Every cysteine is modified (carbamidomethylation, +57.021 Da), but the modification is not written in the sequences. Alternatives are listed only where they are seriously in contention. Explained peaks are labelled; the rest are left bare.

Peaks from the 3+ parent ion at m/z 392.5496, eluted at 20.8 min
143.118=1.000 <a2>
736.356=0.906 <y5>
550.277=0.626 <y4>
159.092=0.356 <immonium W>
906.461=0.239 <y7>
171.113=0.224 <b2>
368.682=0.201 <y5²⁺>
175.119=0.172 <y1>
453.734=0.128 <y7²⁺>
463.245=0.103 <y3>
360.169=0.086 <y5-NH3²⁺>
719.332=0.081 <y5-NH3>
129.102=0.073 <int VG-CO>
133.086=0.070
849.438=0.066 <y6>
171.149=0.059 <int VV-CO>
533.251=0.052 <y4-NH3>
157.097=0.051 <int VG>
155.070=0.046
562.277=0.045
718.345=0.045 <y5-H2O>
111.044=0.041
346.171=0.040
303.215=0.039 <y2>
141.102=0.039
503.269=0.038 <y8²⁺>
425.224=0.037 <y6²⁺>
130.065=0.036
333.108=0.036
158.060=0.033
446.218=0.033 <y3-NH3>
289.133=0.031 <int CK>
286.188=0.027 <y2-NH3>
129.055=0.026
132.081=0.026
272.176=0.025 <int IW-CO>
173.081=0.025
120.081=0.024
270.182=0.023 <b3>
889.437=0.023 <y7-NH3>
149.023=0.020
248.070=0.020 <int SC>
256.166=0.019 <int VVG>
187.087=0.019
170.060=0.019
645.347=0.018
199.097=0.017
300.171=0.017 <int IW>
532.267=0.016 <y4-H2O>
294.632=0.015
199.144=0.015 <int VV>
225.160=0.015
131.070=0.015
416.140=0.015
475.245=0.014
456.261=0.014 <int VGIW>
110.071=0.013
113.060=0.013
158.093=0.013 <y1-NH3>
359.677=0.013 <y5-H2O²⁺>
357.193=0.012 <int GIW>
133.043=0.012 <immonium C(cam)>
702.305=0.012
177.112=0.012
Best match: AVVGIWSCKR (secure)
Formula: C52H86N16O13S; Cleavages seen: 8 of 9; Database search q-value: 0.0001; Species: Drosophila melanogaster; Order not shown by the fragments: A1-V2

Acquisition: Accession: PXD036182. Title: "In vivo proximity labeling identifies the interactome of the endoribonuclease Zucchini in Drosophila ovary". The sample was prepared from Drosophila melanogaster. For digestion, trypsin was used. Fragmentation: HCD; instrument: Orbitrap Eclipse.